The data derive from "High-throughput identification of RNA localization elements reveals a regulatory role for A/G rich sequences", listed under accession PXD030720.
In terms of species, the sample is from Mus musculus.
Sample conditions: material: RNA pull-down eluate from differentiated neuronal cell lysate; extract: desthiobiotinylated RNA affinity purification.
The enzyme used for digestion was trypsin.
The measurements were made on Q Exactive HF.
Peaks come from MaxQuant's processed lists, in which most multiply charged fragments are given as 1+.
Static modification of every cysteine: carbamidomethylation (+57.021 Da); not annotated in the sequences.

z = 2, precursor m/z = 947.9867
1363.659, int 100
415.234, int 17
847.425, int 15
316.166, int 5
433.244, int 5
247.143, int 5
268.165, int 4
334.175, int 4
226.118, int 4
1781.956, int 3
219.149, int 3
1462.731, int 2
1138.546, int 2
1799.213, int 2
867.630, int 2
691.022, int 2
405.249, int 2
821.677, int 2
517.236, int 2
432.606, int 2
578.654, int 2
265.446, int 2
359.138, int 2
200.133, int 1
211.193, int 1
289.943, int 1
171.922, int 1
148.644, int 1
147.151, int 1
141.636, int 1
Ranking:
1. FVSVVPQYQPSVSSAGSR: good, 90%
Mods: none | Formula: C84H131N23O27 | Calculated mass: 1893.9585 Da | Mass error: +0.2 ppm | Explained intensity: 84% | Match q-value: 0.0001 | Taxon: Mus musculus | Observed mass: 1893.959 Da | Order not shown by the fragments: F1-V2, P6-Q7, Y8-Q9, P10-R18
Labelled peaks:
- a2, 219.15
- int. PQ, 226.12
- b2, 247.14
- b3-H2O, 316.17
- b3, 334.18
- a4, 405.25
- b4-H2O, 415.23
- b4, 433.24
- int. PQYQ, 517.24
- y9, 847.43
- y11, 1138.55
- y13, 1363.66
- y14, 1462.73